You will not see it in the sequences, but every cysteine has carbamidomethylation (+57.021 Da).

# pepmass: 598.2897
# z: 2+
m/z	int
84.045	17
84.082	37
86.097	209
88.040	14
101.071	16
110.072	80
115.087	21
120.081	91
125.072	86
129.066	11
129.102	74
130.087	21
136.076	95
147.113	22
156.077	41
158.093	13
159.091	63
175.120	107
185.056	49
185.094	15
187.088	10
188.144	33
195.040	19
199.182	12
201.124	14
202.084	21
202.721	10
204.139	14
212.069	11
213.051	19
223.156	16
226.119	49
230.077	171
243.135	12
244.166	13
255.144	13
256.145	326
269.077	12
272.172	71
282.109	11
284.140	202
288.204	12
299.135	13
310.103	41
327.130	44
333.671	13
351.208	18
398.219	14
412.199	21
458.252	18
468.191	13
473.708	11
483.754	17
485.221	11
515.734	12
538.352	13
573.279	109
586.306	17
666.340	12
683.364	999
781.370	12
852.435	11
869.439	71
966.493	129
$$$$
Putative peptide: DNPWPQWPR (99%)
Modified residues: none
Formula: C56H74N16O14
Monoisotopic mass: 1194.5570 Da
Bond coverage: 7 of 8
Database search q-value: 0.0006
Order not fixed by the main ion series: D1-N2
Peaks accounted for:
175.120	y1
272.172	y2
458.252	y3
586.306	y4
683.364	y5
869.439	y6
966.493	y7
483.754	y7^2
230.077	b2
327.130	b3
158.093	y1-NH3
255.144	y2-NH3
666.340	y5-NH3
333.671	y5-NH3^2
212.069	b2-H2O
213.051	b2-NH3
310.103	b3-NH3
88.040	a1
202.084	a2
299.135	a3
226.119	PQ internal
256.145	PW-CO internal
284.140	PW internal
412.199	WPQ internal
84.045	Q-NH3 immonium
101.071	Q immonium
159.091	W immonium

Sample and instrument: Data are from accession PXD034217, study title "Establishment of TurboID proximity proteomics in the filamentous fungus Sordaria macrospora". The sample comes from Sordaria macrospora. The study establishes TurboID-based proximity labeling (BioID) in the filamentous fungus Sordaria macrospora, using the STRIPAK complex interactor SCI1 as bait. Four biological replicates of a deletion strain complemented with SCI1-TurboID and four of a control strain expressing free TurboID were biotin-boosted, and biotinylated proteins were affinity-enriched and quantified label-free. Experimental condition: material: mycelium; medium: Sordaria Westergaard's medium with 50 nM biotin and 40 mg/L arginine; time: 4 days growth; treatment: biotin boost 10 µM, 30 min; extract: biotin affinity purification (Strep-Tactin). For digestion, trypsin was used. Spectra from Q Exactive HF. Charge deconvolution was applied to those fragments whose charge was readable.